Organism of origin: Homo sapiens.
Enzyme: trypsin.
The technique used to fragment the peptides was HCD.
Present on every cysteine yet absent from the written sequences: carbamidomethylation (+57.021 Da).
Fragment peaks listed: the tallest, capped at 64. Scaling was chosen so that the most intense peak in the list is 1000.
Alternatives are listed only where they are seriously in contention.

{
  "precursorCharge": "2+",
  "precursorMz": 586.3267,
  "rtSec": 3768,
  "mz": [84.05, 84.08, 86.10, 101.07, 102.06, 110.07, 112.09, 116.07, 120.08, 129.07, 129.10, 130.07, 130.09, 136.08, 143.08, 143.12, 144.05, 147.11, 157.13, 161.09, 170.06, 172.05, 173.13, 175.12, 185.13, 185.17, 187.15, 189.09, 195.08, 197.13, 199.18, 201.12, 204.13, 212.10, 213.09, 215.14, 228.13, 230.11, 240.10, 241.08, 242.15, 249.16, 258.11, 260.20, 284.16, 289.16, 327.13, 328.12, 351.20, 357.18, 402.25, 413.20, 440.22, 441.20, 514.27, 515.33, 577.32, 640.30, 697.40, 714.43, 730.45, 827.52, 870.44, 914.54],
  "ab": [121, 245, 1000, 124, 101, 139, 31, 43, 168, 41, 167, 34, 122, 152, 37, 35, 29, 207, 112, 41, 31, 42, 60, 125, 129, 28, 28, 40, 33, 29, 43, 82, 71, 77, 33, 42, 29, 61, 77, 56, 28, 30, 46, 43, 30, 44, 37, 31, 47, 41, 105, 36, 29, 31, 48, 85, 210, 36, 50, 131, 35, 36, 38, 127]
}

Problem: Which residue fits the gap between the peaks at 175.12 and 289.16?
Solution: Observed difference: 114.04. Matching residue: asparagine (N). Residue mass: 114.04.

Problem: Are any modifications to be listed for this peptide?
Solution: Negative.

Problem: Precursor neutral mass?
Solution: Taking the proton mass 1.00728 off the m/z and then multiplying by 2 gives 1170.639 Da.

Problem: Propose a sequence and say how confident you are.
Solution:
#1 QESLQAILNR - 0.99

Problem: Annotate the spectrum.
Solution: {"175.12": "y(1)", "289.16": "y(2)", "402.25": "y(3)", "515.33": "y(4)", "714.43": "y(6)", "827.52": "y(7)", "914.54": "y(8)", "258.11": "b(2)", "697.40": "y(6)-NH3", "240.10": "b(2)-H2O", "241.08": "b(2)-NH3", "327.13": "b(3)-H2O", "328.12": "b(3)-NH3", "440.22": "b(4)-H2O", "441.20": "b(4)-NH3", "640.30": "b(6)-NH3", "101.07": "a(1)", "230.11": "a(2)", "577.32": "prec-H2O 2+", "157.13": "int. AI-CO", "173.13": "int. SL-CO", "185.13": "int. AI", "201.12": "int. SL", "228.13": "int. LN", "242.15": "int. LQ", "84.05": "imm(E-H2O)", "86.10": "imm(L/I)", "102.06": "imm(E)", "112.09": "imm(R-NH3)"}

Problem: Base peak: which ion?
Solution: The peak at m/z 86.10 is assigned to imm(L/I), which represents the immonium ion of leucine or isoleucine.

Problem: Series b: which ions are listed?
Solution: b2.

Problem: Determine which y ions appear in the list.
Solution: y1, y2, y3, y4, y6, y7 and y8.